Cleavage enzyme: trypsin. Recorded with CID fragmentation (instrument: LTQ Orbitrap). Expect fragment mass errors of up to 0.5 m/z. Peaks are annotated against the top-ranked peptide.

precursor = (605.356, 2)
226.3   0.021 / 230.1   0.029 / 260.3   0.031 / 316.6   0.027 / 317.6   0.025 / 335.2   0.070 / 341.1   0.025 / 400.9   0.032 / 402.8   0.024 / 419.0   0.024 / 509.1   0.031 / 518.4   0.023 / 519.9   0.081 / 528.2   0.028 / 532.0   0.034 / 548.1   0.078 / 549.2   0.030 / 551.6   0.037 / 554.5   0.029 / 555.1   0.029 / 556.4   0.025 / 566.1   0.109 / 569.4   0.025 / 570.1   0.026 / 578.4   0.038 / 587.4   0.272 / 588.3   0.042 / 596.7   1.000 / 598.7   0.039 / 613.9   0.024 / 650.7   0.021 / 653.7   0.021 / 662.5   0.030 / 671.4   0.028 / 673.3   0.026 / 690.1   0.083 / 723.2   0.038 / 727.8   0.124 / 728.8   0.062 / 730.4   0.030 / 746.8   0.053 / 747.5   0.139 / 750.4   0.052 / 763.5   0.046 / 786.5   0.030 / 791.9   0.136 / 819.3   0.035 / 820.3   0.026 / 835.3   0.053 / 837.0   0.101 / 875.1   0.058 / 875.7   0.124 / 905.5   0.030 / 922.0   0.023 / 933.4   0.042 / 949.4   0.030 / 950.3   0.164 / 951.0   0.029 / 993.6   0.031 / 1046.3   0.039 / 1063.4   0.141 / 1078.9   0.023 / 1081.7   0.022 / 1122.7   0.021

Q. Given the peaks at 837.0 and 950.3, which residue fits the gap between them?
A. Peak-to-peak difference 113.3; matches leucine or isoleucine (L/I), residue mass 113.1.

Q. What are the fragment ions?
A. 747.5 = y6 | 690.1 = b6 | 837.0 = b7 +F | 950.3 = b8 +I | 1063.4 = b9 +L | 819.3 = b7-H2O | 933.4 = b8-NH3 | 1046.3 = b9-NH3 | 519.9 = y8(2+) or y4

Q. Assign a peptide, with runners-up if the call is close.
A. NGYKNIFILK, high

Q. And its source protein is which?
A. Rhodanese-related sulfurtransferase (C8U37_10719, A0A2T5ILE6), residues 110 to 119.

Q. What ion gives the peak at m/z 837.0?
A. m/z: 837.0 | Ion: b7 | Description: the first 7 residues (NGYKNIF), charge 1+

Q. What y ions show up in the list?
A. y6.

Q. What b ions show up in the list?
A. b6, b7, b8 and b9.